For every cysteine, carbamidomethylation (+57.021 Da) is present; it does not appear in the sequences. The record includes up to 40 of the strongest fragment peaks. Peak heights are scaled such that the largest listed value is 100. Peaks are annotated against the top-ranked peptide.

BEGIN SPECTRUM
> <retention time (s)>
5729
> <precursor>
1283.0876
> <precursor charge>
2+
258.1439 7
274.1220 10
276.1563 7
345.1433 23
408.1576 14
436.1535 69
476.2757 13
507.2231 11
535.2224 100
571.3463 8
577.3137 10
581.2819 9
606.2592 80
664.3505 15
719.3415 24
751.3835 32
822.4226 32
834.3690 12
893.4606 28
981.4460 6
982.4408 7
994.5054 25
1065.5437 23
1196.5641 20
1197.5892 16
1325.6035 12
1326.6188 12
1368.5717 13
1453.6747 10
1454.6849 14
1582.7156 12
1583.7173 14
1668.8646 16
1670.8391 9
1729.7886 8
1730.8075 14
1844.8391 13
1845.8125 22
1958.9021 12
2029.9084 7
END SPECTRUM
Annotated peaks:
* 276.1563 = y_2 +EK
* 476.2757 = y_4 +SL
* 577.3137 = y_5 +T
* 664.3505 = y_6 +S
* 751.3835 = y_7 +S
* 822.4226 = y_8 +A
* 893.4606 = y_9 +A
* 994.5054 = y_10 +T
* 1065.5437 = y_11 +A
* 1454.6849 = y_14 +Q[+0.9840]EM
* 1583.7173 = y_15 +E
* 1730.8075 = y_16 +F
* 1845.8125 = y_17 +D
* 1958.9021 = y_18 +L
* 2029.9084 = y_19 +A
* 274.1220 = b_2 +LC
* 258.1439 = y_2-H2O
Leading candidate: LCYVALDFEQ[+0.9840]EMATAASSTSLEK
Conf.: 35%
Alternative assignments: none close

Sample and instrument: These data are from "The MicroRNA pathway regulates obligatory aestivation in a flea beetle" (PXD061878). Organism of origin: Psylliodes chrysocephalus. Proteins were cut into peptides with trypsin. Instrument: Q Exactive (fragmentation by HCD).